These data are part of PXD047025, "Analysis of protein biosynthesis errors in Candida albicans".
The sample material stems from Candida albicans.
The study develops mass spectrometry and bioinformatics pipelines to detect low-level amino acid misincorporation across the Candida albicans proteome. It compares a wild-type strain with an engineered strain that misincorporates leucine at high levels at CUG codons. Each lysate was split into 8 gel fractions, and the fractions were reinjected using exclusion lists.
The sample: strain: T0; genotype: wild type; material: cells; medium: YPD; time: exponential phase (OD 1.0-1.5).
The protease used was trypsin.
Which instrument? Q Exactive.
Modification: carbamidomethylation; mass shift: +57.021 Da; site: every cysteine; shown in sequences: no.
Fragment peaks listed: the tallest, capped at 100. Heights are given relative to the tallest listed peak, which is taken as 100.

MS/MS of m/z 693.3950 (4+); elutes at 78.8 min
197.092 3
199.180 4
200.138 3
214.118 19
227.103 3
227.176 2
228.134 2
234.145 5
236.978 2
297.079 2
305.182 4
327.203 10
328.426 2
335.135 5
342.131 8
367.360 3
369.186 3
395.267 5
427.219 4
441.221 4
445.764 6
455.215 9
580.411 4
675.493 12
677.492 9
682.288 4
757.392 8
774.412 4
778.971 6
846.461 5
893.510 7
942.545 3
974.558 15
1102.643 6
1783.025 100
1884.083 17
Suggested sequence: VNLIYGNLTPEDILLKKEIDAIASK - strong, 90%
Modifications: none | Formula: C126H212N30O39 | Calculated mass: 2769.5528 Da | Error: -0.7 ppm | Explained intensity: 78% | Protein match: NADH-cytochrome b5 reductase 2 (MCR1, Q59M70) | Location: 191-215 | Measured neutral mass: 2769.551 Da
Assignments: y2 234.15, y3 305.18, y8 846.46, y9 974.56, y10 1102.64, y14++ 778.97, y16 1783.03, y17 1884.08, y17++ 942.55, b2 214.12, b3 327.20, b7 774.41, b2-NH3 197.09, b7-NH3 757.39, int(LI-CO) 199.18, int(NL-CO) 200.14, int(PE) 227.10, int(LI) 227.18, int(NL) 228.13, int(YGN) 335.14, int(PED) 342.13, int(PEDI) 455.22